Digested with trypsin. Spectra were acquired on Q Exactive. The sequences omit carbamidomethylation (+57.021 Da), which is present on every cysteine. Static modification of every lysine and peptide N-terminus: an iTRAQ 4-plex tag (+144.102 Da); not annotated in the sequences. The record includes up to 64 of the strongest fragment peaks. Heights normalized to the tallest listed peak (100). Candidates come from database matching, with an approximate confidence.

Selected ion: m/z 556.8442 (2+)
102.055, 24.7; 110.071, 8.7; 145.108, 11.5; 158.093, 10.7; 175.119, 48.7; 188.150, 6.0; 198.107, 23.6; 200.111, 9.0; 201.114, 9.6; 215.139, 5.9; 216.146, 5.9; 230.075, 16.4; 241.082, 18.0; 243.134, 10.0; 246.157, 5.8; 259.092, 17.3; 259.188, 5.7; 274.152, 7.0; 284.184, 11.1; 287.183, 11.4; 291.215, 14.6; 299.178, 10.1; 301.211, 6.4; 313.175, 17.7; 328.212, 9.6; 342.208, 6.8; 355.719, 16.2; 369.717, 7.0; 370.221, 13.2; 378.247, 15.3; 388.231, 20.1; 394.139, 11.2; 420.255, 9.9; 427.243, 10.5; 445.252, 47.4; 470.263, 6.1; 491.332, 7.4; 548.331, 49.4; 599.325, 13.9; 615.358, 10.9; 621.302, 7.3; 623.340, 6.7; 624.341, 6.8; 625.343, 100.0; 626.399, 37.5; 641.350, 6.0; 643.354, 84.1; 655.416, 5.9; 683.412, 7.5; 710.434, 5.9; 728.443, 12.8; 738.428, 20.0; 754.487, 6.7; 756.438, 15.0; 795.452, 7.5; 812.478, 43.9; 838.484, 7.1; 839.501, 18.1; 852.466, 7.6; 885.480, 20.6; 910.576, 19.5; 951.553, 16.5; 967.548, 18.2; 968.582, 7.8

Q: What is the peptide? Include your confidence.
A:
1) RWPVVGVR (near certain, 99%)

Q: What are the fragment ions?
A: 145.108 (whole tag), 158.093 (y1-17), 175.119 (y1), 301.211 (b1), 342.208 (b4^2), 420.255 (b6^2), 470.263 (b2-17), 548.331 (prec-17^2), 626.399 (y6), 655.416 (a4), 683.412 (b4), 795.452 (y7-17), 812.478 (y7), 839.501 (b6)